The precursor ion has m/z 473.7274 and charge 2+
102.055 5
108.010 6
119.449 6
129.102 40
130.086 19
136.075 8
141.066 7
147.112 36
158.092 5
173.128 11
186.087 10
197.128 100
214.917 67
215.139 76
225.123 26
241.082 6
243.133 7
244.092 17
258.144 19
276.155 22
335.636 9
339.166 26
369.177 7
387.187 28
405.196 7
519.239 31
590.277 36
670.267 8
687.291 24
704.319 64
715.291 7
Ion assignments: 147.112 (y1), 276.155 (y2), 405.196 (y3), 519.239 (y4), 590.277 (y5), 704.319 (y6), 243.133 (b2), 129.102 (y1-H2O), 130.086 (y1-NH3), 258.144 (y2-H2O), 387.187 (y3-H2O), 687.291 (y6-NH3), 225.123 (b2-H2O), 339.166 (b3-H2O), 102.055 (a1), 215.139 (a2), 158.092 (internal NA-CO), 186.087 (internal NA), 244.092 (internal NE)
Proposed sequence: ELNANEEK
Assignment confidence: confident, 99%
Molecular formula: C38H63N11O17 | Theoretical neutral mass: 945.4403 Da | Observed mass: 945.440 Da | Order not shown by the fragments: E1-L2

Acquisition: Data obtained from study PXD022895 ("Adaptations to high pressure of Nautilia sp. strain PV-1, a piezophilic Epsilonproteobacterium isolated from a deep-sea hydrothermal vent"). The sample derives from Nautilia sp. PV-1. Conditions of this sample: strain: PV-1; material: cells; genome: NZ_CP026530. Digestion: trypsin. MS used: Q Exactive HF.